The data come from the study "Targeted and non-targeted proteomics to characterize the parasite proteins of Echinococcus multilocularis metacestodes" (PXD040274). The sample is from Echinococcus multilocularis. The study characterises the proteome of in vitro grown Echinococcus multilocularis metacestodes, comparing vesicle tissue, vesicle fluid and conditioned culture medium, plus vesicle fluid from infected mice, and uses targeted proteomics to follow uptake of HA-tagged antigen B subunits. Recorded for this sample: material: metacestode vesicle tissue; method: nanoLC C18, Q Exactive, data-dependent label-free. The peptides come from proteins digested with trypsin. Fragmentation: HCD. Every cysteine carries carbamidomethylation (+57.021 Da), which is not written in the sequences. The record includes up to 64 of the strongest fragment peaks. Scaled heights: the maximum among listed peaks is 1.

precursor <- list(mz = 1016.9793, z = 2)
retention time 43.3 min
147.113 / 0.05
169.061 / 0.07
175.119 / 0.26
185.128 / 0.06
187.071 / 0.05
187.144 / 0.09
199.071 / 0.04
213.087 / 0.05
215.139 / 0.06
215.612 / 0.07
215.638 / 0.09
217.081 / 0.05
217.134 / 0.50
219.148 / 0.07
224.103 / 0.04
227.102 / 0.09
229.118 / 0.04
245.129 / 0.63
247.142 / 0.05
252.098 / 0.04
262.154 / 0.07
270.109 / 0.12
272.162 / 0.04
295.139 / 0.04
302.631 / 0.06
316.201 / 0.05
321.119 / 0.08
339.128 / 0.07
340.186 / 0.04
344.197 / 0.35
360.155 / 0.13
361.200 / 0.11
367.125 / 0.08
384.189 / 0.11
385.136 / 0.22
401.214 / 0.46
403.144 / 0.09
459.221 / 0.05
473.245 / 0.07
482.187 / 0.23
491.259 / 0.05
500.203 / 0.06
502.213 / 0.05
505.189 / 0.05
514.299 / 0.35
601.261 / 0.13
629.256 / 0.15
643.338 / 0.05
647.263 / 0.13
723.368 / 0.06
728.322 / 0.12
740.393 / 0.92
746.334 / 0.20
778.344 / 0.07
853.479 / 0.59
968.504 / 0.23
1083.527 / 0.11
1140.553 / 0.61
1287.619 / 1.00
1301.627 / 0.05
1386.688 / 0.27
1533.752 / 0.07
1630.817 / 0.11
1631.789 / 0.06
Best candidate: EGTDPFVFGDDIPELPER
Probability: 0.99
Chemical formula: C91H133N21O32
Calculated mass: 2031.9426 Da
Intensity explained: 84%
Backbone bonds with an ion: 14 of 17
Explained peaks: 175.119 y1+; 401.214 y3+; 514.299 y4+; 643.338 y5+; 740.393 y6+; 853.479 y7+; 968.504 y8+; 1083.527 y9+; 1140.553 y10+; 1287.619 y11+; 1386.688 y12+; 1533.752 y13+; 1630.817 y14+; 187.071 b2+; 403.144 b4+; 500.203 b5+; 647.263 b6+; 746.334 b7+; 384.189 y3-NH3+; 723.368 y6-NH3+; 169.061 b2-H2O+; 270.109 b3-H2O+; 385.136 b4-H2O+; 482.187 b5-H2O+; 629.256 b6-H2O+; 728.322 b7-H2O+; 199.071 TD-H2O internal; 213.087 DP internal; 217.081 TD internal; 217.134 PF-CO internal; 219.148 FV-CO internal; 227.102 PE internal; 229.118 DI internal; 245.129 PF internal; 247.142 FV internal; 340.186 IPE internal; 344.197 PFV internal; 360.155 DPF internal; 459.221 DPFV internal